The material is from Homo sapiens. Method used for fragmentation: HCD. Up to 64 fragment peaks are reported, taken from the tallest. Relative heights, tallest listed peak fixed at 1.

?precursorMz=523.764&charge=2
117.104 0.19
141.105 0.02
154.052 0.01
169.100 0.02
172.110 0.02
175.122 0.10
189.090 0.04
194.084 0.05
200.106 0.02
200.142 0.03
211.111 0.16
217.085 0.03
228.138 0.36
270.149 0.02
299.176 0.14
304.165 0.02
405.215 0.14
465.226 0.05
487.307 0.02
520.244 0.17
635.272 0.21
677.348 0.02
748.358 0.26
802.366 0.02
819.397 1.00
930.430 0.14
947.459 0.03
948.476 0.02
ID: VQALDDTER
Match confidence: 99%
Calculated mass: 1045.5040 Da | Explained intensity: 89% | Protein: Deoxyuridine 5'-triphosphate nucleotidohydrolase, mitochondrial (DUT, P33316) | Residues: 233-241 | Measured neutral mass: 1045.513 Da | Order taken from the database: none
Labelled peaks: [(172.110, "int QA-CO"), (175.122, "y1"), (189.090, "int DT-CO"), (200.106, "int QA"), (200.142, "a2"), (211.111, "b2-NH3"), (217.085, "int DT"), (228.138, "b2"), (299.176, "b3"), (304.165, "y2"), (405.215, "y3"), (465.226, "y8-H2O^2"), (520.244, "y4"), (635.272, "y5"), (748.358, "y6"), (802.366, "y7-NH3"), (819.397, "y7"), (930.430, "y8-NH3"), (947.459, "y8")]